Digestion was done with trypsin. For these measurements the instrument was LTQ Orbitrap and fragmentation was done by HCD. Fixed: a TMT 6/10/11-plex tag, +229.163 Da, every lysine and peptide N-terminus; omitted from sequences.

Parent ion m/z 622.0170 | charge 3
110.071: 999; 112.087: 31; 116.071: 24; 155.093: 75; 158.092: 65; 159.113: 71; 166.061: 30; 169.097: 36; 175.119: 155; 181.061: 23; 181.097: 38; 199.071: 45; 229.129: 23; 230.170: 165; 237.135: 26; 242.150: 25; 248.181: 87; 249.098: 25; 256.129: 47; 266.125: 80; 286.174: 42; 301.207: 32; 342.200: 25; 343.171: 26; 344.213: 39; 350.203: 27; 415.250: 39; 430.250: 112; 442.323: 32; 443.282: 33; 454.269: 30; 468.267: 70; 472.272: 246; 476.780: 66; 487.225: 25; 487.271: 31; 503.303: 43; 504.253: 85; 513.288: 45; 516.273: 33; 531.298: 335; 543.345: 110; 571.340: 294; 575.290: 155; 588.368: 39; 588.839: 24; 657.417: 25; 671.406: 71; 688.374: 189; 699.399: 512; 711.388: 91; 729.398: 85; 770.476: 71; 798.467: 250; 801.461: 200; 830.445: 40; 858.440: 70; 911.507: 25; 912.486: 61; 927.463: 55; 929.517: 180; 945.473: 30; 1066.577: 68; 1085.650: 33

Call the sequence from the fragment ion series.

Precursor (3+) at m/z 622.0170: neutral mass 1863.029 Da.

From the C-terminus, the y series, with water plus one proton (19.018) as its origin:
y1 175.119: +156.101 = R
y 504.253: +329.134 = a gap that this step does not resolve
y 575.290: +71.037 = A
y 688.374: +113.084 = L/I
y 801.461: +113.087 = L/I
y 929.517: +128.056 = Q
y 1066.577: +137.060 = H
From the last y ion to the intact peptide (MH+): 797.46 = a gap that this step does not resolve

b series read N-terminus first; origin at a proton (1.007):
b 344.213: +343.206 = maybe N, or G + G, after taking off the terminal +229.16
b 415.250: +71.037 = A
b 472.272: +57.022 = G
b 571.340: +99.068 = V
b 699.399: +128.059 = Q
b 798.467: +99.068 = V

Sequence with mass gaps: {343.206}AGVQVHQLLA{329.134}R. L stands for leucine or isoleucine, which have the same mass.

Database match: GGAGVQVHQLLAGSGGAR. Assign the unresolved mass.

Gap 343.206 -> [TMT6plex]-GG (343.206)
Gap 329.134 -> GSGGA (329.134)
The whole peptide comes to 1863.028 Da, against 1863.029 measured.

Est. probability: 99%
Annotated peaks: 175.12 y1; 504.25 y6; 575.29 y7; 688.37 y8; 801.46 y9; 929.52 y10; 1066.58 y11; 344.21 b2; 415.25 b3; 472.27 b4; 571.34 b5; 699.40 b6; 798.47 b7; 468.27 b8++; 588.84 b10++; 158.09 y1-NH3; 229.13 y2-NH3; 343.17 y4-NH3; 487.23 y6-NH3; 911.51 y10-H2O; 912.49 y10-NH3; 543.35 a5; 671.41 a6; 770.48 a7; 237.14 internal-VH; 242.15 internal-QL; 266.13 internal-HQ; 110.07 Imm-H; 112.09 Imm-R-NH3; 230.17 intact tag